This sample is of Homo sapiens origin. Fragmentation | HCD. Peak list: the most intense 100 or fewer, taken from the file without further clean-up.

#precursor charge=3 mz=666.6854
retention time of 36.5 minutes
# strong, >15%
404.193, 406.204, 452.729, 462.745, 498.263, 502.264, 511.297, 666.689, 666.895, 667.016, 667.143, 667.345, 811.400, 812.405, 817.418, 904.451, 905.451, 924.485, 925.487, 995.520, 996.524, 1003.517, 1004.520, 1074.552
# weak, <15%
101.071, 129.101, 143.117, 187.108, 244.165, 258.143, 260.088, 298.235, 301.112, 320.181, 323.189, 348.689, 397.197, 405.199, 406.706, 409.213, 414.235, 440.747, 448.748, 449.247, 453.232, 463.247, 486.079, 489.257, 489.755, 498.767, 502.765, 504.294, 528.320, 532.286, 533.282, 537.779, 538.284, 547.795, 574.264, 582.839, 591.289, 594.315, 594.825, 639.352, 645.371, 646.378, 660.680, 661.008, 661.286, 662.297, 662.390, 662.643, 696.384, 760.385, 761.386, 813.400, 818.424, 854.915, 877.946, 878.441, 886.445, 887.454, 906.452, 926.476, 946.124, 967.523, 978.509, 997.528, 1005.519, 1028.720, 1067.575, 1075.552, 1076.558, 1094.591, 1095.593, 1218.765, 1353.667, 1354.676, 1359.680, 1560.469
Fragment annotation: y2 +PK at 244.165, y3 +C(+57.02) at 404.193, y4 +K at 532.286, y5 +I at 645.371, y5 2+ at 323.189, y7 +GD at 817.418, y7 2+ at 409.213, y8 +S at 904.451, y8 2+ at 452.729, y9 +V at 1003.517, y9 2+ at 502.264, y10 +A at 1074.552, y10 2+ at 537.779, y11 2+ +L at 594.315, y13 +GD at 1359.680, b5 at 511.297, b6 +Q at 639.352, b6 2+ at 320.181, b7 2+ +G at 348.689, b8 +D at 811.400, b8 2+ at 406.204, b9 +L at 924.485, b9 2+ at 462.745, b10 +A at 995.520, b10 2+ at 498.263, b11 +V at 1094.591, b11 2+ at 547.795, b14 +SGD at 1353.667, b17 2+ +IKC(+57.02) at 877.946, b18 2+ +P at 926.476, y1-H2O at 129.101, y8-H2O at 886.445, b8-H2O 2+ at 397.197, b10-H2O 2+ at 489.257, a10 at 967.523, precursor-H2O 3+ at 660.680, VS internal at 187.108, AVS internal at 258.143, SGD internal at 260.088, QGD internal at 301.112, GDIK internal at 414.235, Imm-Q at 101.071, y3 iso1 at 405.199, b8 2+ iso1 at 406.706, y8 2+ iso1 at 453.232, b9 2+ iso1 at 463.247, b10-H2O 2+ iso1 at 489.755, b10 2+ iso1 at 498.767, y9 2+ iso1 at 502.765, y10 2+ iso1 at 538.284, y5 iso1 at 646.378, precursor-H2O 3+ iso1 at 661.008, b8 iso1 at 812.405, y7 iso1 at 818.424, b17 2+ iso1 at 878.441, y8-H2O iso1 at 887.454, y8 iso1 at 905.451, y8 iso2 at 906.452, b9 iso1 at 925.487, b10 iso1 at 996.524, b10 iso2 at 997.528, y9 iso1 at 1004.520, y9 iso2 at 1005.519, y10 iso1 at 1075.552, y10 iso2 at 1076.558, b11 iso1 at 1095.593, b14 iso1 at 1354.676
Candidate sequences:
  RGPSLQGDLAVSGDIKC(+57.02)PK, probability 99%
Modified residues: carbamidomethylation on C17 | Formula: C84H144N26O28S | Monoisotopic mass: 1997.0364 Da | Explained intensity: 77% | Cleavages seen: 13 of 18 | Protein: Neuroblast differentiation-associated protein AHNAK (AHNAK, Q09666) | Residues: 5366-5384 | Species: Homo sapiens